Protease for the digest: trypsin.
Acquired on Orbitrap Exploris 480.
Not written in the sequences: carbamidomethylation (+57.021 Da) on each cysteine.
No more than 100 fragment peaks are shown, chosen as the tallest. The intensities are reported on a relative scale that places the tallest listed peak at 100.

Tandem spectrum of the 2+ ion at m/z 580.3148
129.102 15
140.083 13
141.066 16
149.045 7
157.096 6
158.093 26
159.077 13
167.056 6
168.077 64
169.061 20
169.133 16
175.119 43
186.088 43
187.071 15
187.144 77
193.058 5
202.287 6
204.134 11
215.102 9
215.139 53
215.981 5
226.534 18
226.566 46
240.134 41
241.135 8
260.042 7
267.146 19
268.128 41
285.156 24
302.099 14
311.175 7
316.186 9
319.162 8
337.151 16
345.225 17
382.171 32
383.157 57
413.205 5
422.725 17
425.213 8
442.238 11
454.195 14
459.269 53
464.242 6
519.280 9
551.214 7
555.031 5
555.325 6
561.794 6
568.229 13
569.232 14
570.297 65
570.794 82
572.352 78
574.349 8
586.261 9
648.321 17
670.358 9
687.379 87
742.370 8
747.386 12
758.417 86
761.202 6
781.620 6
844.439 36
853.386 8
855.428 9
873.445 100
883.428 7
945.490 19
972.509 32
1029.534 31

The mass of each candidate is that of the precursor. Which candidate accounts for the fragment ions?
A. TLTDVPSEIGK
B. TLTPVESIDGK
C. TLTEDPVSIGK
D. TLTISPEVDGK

Chosen: B (TLTPVESIDGK).

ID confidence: 0.99
Peak annotations: a2+ at 187.144, b2+ at 215.139, y8+ at 844.439, y9+ at 945.490, y6+ at 648.321, y8++ at 422.725, y1-H2O+ at 129.102, y7+ at 747.386, y2+ at 204.134, y5+ at 519.280, b3+ at 316.186, y3+ at 319.162, y9-H2O++ at 464.242
Likely interfering peptide: QGVDADINGLR (2+, m/z 579.30): y1+ at 175.119, b2+ at 186.088, b3+ at 285.156, y3+ at 345.225, y4+ at 459.269, y5+ at 572.352, y6+ at 687.379, y7+ at 758.417, y8+ at 873.445, y9+ at 972.509, y10+ at 1029.534